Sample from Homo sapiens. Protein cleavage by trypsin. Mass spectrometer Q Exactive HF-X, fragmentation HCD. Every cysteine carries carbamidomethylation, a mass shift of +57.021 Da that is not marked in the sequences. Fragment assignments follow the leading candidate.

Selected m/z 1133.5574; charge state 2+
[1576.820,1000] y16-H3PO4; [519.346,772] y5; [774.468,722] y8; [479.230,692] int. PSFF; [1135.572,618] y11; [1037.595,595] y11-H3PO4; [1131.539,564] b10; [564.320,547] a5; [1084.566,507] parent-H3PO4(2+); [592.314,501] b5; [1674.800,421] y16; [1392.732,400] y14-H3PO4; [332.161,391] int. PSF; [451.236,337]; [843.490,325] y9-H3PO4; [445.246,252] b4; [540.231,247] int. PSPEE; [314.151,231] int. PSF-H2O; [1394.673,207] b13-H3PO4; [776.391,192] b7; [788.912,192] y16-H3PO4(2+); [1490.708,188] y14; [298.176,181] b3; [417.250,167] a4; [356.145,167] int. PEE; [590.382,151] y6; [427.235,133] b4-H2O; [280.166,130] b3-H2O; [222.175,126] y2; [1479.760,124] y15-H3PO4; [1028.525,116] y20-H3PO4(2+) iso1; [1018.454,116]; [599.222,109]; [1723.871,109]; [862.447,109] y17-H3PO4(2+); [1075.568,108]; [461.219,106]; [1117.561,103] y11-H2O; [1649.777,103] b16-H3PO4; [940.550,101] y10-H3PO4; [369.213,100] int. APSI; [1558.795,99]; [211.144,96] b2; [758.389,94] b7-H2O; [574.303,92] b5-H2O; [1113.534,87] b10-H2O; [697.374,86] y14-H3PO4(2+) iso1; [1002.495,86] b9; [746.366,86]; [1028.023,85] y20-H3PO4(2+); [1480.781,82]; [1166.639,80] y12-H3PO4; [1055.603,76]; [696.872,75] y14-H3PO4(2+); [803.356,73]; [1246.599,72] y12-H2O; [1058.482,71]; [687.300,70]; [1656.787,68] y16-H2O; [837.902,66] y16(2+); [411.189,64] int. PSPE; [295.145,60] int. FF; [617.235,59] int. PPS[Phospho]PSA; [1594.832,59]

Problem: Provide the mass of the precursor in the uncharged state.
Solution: 2265.100 Da = 2 × (m/z − 1.00728).

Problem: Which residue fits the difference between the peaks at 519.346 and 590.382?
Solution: Gap 71.036: alanine (A), residue mass 71.037.

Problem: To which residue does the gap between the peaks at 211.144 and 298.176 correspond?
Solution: The separation is 87.032, consistent with serine (S) at residue mass 87.032.

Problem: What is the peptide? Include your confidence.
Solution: IPSFFPSPEEPPS[Phospho]PSAPSIAK[Label:2H(4)]
How sure: 0.99
Alternative assignments: none in contention

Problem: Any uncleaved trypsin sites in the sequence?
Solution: No.

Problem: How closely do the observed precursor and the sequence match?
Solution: +4.2 ppm, based on a calculated m/z of 1133.5527.

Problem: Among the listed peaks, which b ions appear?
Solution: b2, b3, b4, b5, b7, b9 and b10.